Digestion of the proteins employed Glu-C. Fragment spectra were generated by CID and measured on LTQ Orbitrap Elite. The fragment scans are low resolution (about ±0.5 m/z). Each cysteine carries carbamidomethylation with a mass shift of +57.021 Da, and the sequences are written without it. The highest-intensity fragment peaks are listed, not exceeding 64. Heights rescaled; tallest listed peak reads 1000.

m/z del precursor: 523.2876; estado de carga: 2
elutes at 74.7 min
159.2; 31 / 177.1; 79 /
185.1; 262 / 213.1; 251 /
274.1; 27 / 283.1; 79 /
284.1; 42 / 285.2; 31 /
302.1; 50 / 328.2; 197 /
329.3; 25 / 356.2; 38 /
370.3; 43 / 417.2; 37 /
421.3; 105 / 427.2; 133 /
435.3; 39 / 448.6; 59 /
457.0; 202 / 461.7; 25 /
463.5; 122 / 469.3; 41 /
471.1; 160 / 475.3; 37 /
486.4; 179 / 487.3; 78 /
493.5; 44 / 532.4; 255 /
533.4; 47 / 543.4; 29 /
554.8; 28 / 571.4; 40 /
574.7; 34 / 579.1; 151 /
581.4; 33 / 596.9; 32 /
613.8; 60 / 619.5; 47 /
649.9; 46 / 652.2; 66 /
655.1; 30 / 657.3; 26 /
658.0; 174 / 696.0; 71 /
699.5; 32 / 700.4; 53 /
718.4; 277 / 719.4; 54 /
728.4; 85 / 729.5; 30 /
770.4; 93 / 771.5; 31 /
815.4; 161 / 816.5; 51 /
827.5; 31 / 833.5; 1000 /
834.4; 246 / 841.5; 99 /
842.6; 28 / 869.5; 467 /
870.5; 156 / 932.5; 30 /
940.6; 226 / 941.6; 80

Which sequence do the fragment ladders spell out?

The neutral mass of the precursor (m/z 523.2876, 2+) is 1044.561 Da.

The y series goes from the C-terminus, and its starting value is water plus a proton (19.018):
y2 177.1: +158.1 = a gap that fits A + S, or G + T (order open)
y ion 475.3: +298.2 = a gap of unknown composition
y ion 532.4: +57.1 = G
y ion 718.4: +186.0 = W
y ion 833.5: +115.1 = D
y ion 932.5: +99.0 = V
Whole peptide (MH+) minus the last y ion: 113.1 = L/I

b series, N-terminal residue first, counted from a proton (1.007):
b2 213.1: +212.1 = a gap that fits D + P, or L/I + V (order open)
b3 328.2: +115.1 = D
b5 571.4: +243.2 = a gap that fits D + K/Q, or E + N, or G + W, or R + S (order open)
b6 699.5: +128.1 = K/Q
b7 770.4: +70.9 = A
b8 869.5: +99.1 = V
b9 940.6: +71.1 = A
From the final b ion to the whole peptide (MH+ minus water): 87.0 = S

Answer: the peptide is LVDWGKAVAS, with calculated mass 1044.560 Da. These steps cannot tell L from I or K from Q.

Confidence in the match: very high
Peak annotations: 177.1 y2+, 185.1 a2+, 213.1 b2+, 328.2 b3+, 417.2 y8++, 475.3 y5+, 486.4 a4+, 532.4 y6+, 533.4 y6+ isotope, 571.4 b5+, 699.5 b6+, 700.4 y7-H2O+, 718.4 y7+, 719.4 y7+ isotope, 770.4 b7+, 771.5 b7+ isotope, 815.4 y8-H2O+, 833.5 y8+, 834.4 y8+ isotope, 841.5 a8+, 869.5 b8+, 870.5 b8+ isotope, 932.5 y9+, 940.6 b9+, 941.6 b9+ isotope